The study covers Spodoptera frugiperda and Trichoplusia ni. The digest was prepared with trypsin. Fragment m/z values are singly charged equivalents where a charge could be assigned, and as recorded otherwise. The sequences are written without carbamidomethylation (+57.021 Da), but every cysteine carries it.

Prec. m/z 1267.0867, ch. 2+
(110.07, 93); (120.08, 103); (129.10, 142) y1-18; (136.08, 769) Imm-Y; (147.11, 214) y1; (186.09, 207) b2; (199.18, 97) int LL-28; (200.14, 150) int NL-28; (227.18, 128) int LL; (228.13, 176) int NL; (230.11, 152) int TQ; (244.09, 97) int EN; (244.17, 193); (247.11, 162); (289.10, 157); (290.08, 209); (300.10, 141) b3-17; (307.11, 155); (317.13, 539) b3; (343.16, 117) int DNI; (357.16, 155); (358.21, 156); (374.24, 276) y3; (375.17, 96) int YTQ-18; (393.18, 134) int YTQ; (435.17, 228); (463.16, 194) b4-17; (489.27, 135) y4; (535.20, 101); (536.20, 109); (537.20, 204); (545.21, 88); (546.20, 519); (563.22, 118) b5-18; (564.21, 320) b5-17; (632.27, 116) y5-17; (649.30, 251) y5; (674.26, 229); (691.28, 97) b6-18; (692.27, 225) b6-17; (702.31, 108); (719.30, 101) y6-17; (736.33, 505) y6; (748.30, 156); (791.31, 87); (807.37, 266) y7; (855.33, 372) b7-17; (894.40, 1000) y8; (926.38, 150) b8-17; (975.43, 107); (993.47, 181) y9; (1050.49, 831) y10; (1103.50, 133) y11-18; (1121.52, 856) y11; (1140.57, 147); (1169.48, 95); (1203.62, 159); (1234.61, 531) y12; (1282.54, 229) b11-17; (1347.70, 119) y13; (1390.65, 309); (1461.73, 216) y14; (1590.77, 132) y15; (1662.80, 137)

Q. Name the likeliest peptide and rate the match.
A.
- QGMYTQYAENLLAGVSASCDNIK 99%